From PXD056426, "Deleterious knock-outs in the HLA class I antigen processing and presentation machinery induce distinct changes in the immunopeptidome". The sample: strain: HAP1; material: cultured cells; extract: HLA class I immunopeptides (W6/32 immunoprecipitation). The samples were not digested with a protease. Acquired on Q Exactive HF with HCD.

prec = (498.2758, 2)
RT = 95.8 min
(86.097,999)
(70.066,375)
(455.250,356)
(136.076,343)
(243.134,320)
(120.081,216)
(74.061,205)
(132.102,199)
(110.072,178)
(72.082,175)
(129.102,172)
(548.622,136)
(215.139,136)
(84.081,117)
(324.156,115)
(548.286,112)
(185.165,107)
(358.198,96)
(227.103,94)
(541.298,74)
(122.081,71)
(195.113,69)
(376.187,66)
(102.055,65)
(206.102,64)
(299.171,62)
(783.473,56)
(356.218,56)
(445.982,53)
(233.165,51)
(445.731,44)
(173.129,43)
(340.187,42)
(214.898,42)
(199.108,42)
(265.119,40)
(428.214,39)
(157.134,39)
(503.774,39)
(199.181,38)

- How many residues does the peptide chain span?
  9 residues.

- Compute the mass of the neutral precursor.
  Applying (m/z − 1.00728) × 2 yields 994.537 Da.

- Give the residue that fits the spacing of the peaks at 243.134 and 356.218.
  Gap of 113.084 observed, consistent with residue mass 113.084 for leucine or isoleucine (L/I).

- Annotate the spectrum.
  86.10 imm L/I, 70.07 imm P, 455.25 y4, 243.13 b2, 132.10 y1, 215.14 a2, 324.16 internal PPE, 358.20 y3, 227.10 internal PE, 541.30 b5, 195.11 internal PP, 102.06 imm E, 299.17 internal IAN, 356.22 b3, 340.19 y3-18, 199.11 internal PE-28, 428.21 internal EIAN

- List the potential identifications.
  1) LEIANPPEL | 0.99

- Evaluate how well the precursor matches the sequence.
  Calculated m/z 498.2740 implies an error of +3.5 ppm.

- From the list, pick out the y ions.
  y1, y3 and y4.

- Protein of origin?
  Lysine-specific demethylase 3A (KDM3A, Q9Y4C1), residues 428 to 436.

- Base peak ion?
  That peak, m/z 86.097, is imm L/I: the immonium ion of leucine or isoleucine.